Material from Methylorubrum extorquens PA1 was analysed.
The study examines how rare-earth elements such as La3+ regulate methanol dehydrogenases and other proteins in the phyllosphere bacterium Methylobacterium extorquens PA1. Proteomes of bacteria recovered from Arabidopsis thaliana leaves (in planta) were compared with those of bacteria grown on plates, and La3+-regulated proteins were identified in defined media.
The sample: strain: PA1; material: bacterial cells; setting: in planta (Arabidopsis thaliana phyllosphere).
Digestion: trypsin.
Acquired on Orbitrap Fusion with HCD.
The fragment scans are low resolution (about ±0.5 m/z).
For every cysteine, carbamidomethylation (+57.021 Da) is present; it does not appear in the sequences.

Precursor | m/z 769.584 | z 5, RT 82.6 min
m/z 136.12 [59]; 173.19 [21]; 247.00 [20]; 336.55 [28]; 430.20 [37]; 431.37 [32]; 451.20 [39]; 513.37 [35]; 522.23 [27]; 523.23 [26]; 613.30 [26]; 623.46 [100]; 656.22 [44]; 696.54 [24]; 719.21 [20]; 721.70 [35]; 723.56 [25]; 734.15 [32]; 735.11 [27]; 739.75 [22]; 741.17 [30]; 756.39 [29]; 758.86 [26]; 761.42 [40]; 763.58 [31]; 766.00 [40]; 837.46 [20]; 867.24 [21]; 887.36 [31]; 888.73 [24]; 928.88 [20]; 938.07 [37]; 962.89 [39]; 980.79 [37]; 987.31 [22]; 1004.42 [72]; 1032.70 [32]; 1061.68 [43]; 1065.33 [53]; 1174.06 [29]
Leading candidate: KIYDGAQADAPTFHGALADADYAEKYPEIVTAYLR (very likely)
Explained intensity: 33% | Cleavages seen: 7 of 34 | Observed mass: 3842.884 Da | Residues the ladder does not order: K1-A10, P11-D21, Y22-K25, P27-V30, Y33-R35
Interpreted peaks: 136.12 imm(Y), 451.20 y3+, 522.23 y4+, 613.30 y10++, 623.46 y5+, 766.00 precursor-H2O^5, 928.88 b26+++, 938.07 y25+++, 1061.68 y9+, 1065.33 b21++